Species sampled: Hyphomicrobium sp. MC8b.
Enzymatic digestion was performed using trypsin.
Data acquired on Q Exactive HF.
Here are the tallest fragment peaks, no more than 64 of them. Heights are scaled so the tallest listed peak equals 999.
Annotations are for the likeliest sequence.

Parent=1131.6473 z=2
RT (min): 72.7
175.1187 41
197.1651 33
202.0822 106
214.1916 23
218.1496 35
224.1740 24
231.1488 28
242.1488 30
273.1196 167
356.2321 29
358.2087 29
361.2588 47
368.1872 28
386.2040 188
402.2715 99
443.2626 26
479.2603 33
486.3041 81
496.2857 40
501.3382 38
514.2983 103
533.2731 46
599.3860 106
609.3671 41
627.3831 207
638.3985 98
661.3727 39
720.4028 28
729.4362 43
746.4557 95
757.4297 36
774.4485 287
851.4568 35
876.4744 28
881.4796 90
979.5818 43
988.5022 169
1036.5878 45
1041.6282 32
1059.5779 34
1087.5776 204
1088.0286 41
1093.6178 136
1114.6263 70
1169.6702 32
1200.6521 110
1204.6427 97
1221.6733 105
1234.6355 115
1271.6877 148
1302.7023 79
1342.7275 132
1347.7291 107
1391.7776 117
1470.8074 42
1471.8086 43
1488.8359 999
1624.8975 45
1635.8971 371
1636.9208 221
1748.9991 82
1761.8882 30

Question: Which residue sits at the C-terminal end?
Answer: K, lysine.

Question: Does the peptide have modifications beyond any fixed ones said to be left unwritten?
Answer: No.

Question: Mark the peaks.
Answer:
218.1496	y2
402.2715	y4
501.3382	y5
638.3985	y6
979.5818	y9
1036.5878	y10
1093.6178	y11
1221.6733	y12
1391.7776	y14
1488.8359	y15
1635.8971	y16
1748.9991	y17
356.2321	b3
443.2626	b4
514.2983	b5
627.3831	b6
774.4485	b7
1041.6282	b10
1169.6702	b11
1624.8975	b16
881.4796	b17(2+)
1204.6427	y12-17
1471.8086	y15-17
224.1740	b2-18
496.2857	b5-18
609.3671	b6-18
757.4297	b7-17
214.1916	a2
486.3041	a5
599.3860	a6
746.4557	a7
202.0822	internal NS
242.1488	internal IQ
273.1196	internal NSA
386.2040	internal INSA

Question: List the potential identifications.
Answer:
- KINSAIFPGIQGGPLMHVIAAK (99%)

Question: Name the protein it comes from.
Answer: Serine hydroxymethyltransferase (glyA, N0BCL8, Hyphomicrobium denitrificans), residues 262 to 283.

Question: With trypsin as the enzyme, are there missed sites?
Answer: 1 skipped, after K1.